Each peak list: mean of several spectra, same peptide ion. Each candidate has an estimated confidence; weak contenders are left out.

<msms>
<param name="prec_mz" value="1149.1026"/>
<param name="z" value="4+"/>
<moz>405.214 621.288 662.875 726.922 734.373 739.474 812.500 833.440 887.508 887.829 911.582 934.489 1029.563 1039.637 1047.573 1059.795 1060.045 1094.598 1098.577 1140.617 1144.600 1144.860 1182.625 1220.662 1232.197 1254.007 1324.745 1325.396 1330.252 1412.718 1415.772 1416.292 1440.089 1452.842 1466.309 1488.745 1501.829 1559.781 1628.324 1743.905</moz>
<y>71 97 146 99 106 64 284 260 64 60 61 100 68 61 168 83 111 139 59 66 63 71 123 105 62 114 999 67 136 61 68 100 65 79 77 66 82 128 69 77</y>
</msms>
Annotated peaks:
- 812.50: y7
- 911.58: y8
- 1039.64: y9
- 1324.75: y12
- 662.88: y12++
- 1452.84: y13
- 726.92: y13++
- 1094.60: y20++
- 1232.20: y22++
- 1330.25: y24++
- 1415.77: y26++
- 1466.31: y27++
- 1501.83: y28++
- 1220.66: y34+++
- 1440.09: y40+++
- 405.21: b3
- 621.29: b5
- 734.37: b6
- 833.44: b7
- 934.49: b8
- 1047.57: b9
- 1029.56: b9-H2O
- 1144.60: parent-H2O++++
- 1144.86: parent-NH3++++
- 1416.29: y26++ 13C
Candidate sequences:
1. FKETDLVTIGN(deam)DAWATGNPVFKGSSLMFLKPGMQVPVSQLIR [80%]
2. FKETDLVTIGNDAWATGN(deam)PVFKGSSLMFLKPGMQVPVSQLIR [10%]
Same sequence; the site is what is uncertain.

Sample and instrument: The sample analysed here came from Escherichia coli. Peptides were fragmented with HCD.